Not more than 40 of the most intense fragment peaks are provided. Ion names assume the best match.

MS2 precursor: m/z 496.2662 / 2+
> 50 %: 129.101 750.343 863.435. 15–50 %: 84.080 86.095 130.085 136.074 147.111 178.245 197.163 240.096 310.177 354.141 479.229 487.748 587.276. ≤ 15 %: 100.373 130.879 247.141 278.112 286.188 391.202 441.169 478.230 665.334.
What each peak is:
129.10 y1-H2O
750.34 y5
863.44 y6
84.08 imm. K-NH3
147.11 y1
136.07 imm. Y
487.75 parent-NH3^2
130.09 y1-NH3
310.18 y2
86.10 imm. L/I
587.28 y4
278.11 internal YN
665.33 b5-NH3
Top candidate: KIYNYYK (firm)
Modified residues: none | Elemental formula: C49H70N10O12 | Precursor error: +0.4 ppm | Precursor neutral mass: 990.518 Da

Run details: Conditions of this sample: organism: Saccharomyces cerevisiae. Enzymatic digestion was performed using trypsin. Acquired with HCD fragmentation.